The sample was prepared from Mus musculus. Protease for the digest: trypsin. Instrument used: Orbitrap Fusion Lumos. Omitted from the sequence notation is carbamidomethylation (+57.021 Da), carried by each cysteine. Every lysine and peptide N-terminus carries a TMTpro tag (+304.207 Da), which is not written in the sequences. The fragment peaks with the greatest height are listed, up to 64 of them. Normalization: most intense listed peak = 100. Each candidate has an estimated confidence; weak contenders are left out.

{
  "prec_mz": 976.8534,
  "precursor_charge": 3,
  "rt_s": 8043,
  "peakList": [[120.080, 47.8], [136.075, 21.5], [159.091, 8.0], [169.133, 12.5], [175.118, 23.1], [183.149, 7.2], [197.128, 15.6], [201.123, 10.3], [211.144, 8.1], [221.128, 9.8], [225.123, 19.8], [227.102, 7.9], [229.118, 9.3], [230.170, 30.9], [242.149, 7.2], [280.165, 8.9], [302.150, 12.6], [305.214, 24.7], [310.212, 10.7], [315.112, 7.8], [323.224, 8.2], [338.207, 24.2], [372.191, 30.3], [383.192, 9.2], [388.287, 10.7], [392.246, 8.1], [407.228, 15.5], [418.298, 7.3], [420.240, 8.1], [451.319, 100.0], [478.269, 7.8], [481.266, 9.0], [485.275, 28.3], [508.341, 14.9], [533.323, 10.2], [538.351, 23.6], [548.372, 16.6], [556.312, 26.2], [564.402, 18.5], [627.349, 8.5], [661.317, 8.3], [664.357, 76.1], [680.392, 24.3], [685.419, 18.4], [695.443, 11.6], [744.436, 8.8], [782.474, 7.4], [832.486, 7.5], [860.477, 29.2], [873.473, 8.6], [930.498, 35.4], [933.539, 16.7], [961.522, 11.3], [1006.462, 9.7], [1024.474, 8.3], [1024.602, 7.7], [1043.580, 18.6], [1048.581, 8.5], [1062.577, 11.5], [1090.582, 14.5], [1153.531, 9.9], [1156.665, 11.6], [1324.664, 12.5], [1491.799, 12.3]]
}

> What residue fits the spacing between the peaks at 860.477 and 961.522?
They sit 101.045 apart, and that matches threonine (T) (residue mass 101.048).

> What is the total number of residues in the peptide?
It contains 24 residues.

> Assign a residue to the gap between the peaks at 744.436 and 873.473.
Subtraction gives 129.037, which matches the residue mass of glutamate (E) (129.043).

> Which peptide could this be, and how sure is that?
SSGQPVTFTDIFGMLIGETLIQNR (confidence 0.99)

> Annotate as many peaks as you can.
175.118 → y1
744.436 → y6
873.473 → y7
930.498 → y8
1043.580 → y9
1156.665 → y10
1491.799 → y13
392.246 → b1
664.357 → b4
860.477 → b6
961.522 → b7
1324.664 → b10
1090.582 → b8-18
832.486 → a6
661.317 → internal-PVTFTD
120.080 → Imm-F
305.214 → whole tag

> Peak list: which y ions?
y1, y6, y7, y8, y9, y10 and y13.

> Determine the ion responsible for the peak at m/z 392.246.
The peak at m/z 392.246 comes from b1, that is, the first residue (S), charge 1+.